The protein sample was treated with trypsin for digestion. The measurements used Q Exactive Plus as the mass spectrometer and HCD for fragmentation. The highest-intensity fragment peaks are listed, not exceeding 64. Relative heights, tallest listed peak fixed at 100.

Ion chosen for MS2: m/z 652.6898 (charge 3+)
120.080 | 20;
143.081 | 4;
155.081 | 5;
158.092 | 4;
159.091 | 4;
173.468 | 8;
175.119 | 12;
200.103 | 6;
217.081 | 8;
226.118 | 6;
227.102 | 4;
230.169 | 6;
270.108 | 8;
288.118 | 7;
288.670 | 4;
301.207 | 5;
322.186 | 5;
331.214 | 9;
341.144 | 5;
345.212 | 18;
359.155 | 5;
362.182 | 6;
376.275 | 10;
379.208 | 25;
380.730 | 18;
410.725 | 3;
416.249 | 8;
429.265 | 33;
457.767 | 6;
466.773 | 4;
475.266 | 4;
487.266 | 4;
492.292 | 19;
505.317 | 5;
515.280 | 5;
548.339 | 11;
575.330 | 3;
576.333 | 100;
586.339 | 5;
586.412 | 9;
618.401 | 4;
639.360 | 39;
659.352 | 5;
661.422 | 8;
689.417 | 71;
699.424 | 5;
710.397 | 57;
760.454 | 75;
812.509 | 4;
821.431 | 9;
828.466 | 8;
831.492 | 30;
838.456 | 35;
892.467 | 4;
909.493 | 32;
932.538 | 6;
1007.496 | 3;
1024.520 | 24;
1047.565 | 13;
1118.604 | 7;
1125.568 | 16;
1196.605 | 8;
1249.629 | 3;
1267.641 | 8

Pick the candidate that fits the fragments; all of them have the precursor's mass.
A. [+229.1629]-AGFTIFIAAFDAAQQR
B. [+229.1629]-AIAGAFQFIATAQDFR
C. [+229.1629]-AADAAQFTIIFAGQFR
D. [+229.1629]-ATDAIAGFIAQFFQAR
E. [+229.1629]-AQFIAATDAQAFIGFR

Candidate E. Series b and y, matched ions: 2 for A, 5 for B, 6 for C, 2 for D and 21 for E.

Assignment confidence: 99%
Ions assigned: 120.080 [immonium F], 143.081 [int(AA)], 158.092 [y1-NH3], 175.119 [y1], 200.103 [int(AQ)], 217.081 [int(TD)], 230.169 [cleaved tag], 270.108 [int(ATD-H2O)], 288.118 [int(ATD)], 301.207 [b1], 322.186 [y2], 359.155 [int(AATD)], 362.182 [y3-NH3], 379.208 [y3], 429.265 [b2], 475.266 [y4-NH3], 492.292 [y4], 548.339 [a3], 576.333 [b3], 639.360 [y5], 661.422 [a4], 689.417 [b4], 710.397 [y6], 760.454 [b5], 821.431 [y7-NH3], 831.492 [b6], 838.456 [y7], 892.467 [y8-NH3], 909.493 [y8], 932.538 [b7], 1007.496 [y9-NH3], 1024.520 [y9], 1047.565 [b8], 1118.604 [b9], 1125.568 [y10], 1196.605 [y11], 1249.629 [y12-H2O], 1267.641 [y12]
Probably co-isolated: [+229.1629]-AADVLEPEEFPADWPEPLK[+229.1629] (4+, m/z 653.60): 376.275 [y1], 586.339 [b4], 586.412 [y3], 699.424 [b5], 812.509 [y5], 828.466 [b6]